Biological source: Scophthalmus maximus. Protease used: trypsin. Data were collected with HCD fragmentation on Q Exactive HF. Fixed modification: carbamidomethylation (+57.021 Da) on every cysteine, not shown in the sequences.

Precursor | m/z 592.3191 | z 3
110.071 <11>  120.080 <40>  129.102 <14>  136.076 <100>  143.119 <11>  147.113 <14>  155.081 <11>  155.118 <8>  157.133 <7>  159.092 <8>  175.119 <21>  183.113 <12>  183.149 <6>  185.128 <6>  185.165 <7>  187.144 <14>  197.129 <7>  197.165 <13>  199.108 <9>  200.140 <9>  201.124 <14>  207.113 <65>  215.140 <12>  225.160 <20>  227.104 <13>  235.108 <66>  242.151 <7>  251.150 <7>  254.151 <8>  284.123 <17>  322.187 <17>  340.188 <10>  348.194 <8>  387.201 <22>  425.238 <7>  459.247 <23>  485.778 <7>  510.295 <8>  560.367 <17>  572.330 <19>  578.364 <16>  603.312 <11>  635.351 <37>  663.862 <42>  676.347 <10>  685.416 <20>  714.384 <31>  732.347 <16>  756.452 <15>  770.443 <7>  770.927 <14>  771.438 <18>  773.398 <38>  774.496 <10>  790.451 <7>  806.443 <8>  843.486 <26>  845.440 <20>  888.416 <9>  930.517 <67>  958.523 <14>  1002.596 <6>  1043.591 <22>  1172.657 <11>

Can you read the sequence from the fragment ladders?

The precursor at m/z 592.3191, charge 3+, has a neutral mass of 1773.935 Da.

The y series is read from the C-terminus and starts from water plus a proton (19.018):
y1 175.119: +156.101 = R
y2 322.187: +147.068 = F
y3 459.247: +137.060 = H
y4 572.330: +113.083 = L/I
y5 685.416: +113.086 = L/I
y6 756.452: +71.036 = A
y7 843.486: +87.034 = S
y8 930.517: +87.031 = S
y9 1043.591: +113.074 = L/I
From the last y ion to the whole peptide (MH+): 731.35 = an open gap

b series read N-terminus first; origin at a proton (1.007):
b2 235.108: +234.101 = possibly A + Y, or F + S, or H + P
b3 348.194: +113.086 = L/I
b ion 603.312: +255.118 = an open gap
b ion 732.347: +129.035 = E
b ion 845.440: +113.093 = L/I

Sequence with mass gaps: <234.101>L<255.118>ELSSALLHFR. Mass does not tell L from I, so L stands for either.

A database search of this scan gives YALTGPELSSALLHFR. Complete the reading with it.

234.101 Da is YA, whose residues add up to 234.100.
255.118 Da is TGP, whose residues add up to 255.122.
Whole peptide: calculated 1773.941 Da, measured 1773.935.

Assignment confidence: 99%
Peaks accounted for: y1 175.119 | y2 322.187 | y3 459.247 | y4 572.330 | y5 685.416 | y6 756.452 | y7 843.486 | y8 930.517 | y9 1043.591 | y11++ 635.351 | y12++ 663.862 | y13++ 714.384 | y14++ 770.927 | y15++ 806.443 | b2 235.108 | b3 348.194 | b6 603.312 | b7 732.347 | b8 845.440 | a2 207.113 | int GP 155.081 | int AL-CO 157.133 | int LS-H2O 183.113 | int AL 185.128 | int LT-CO 187.144 | int LT-H2O 197.129 | int PE-CO 199.108 | int LS 201.124 | int LT 215.140 | int PE 227.104 | int LH 251.150 | int GPE 284.123 | int PEL 340.188 | immonium H 110.071 | immonium F 120.080 | immonium Y 136.076